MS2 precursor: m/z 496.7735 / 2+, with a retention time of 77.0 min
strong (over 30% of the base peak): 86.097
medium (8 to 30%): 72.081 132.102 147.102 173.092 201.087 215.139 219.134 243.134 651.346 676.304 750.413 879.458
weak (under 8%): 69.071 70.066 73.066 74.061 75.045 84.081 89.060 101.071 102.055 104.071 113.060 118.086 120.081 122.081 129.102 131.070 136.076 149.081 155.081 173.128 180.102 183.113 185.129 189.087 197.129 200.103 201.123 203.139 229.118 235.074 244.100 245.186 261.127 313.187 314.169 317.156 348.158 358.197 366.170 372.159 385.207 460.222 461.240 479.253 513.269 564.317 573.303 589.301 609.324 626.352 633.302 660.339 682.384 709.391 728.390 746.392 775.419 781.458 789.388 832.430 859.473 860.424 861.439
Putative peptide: IEVSFREL - 99%
PTMs: none | Formula: C45H73N11O14 | Calculated monoisotopic mass: 991.5338 Da | Precursor mass error: -1.4 ppm | Matched intensity: 52% | Backbone bonds with an ion: 5 of 7 | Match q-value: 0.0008 | Protein match: Nucleolar protein 11 (NOL11, Q9H8H0) | Position in protein: 691-698 | Species: Homo sapiens | Neutral mass: 991.532 Da | Order not shown by the fragments: F5-E7
Matched peaks: imm V 72.08, imm L/I 86.10, imm E 102.06, imm F 120.08, y1 132.10, int EV-28 201.12, a2 215.14, int EV 229.12, b2 243.13, y4 564.32, y5 651.35, y6 750.41, b7 861.44, y7 879.46
Probably mixed in: AEIAQLM(ox)SL, 2+, precursor 496.26. Ions: b2 201.09, y2 219.13, b3 314.17, y3 366.17, b4 385.21, y4 479.25, b5 513.27, b6 626.35

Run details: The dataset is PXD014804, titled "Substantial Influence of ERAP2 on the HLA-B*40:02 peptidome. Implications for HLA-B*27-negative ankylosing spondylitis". Origin (species): Homo sapiens. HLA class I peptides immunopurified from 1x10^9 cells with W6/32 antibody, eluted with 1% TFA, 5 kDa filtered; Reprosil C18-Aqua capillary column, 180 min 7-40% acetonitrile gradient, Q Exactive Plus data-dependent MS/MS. Experimental condition: strain: HMy2.C1R transfected with HLA-B*40:02; material: B lymphoblastoid cells; extract: HLA class I-bound peptides (W6/32 immunoaffinity, acid elution). No protease step here; the peptides were measured undigested. Fragmentation type: HCD.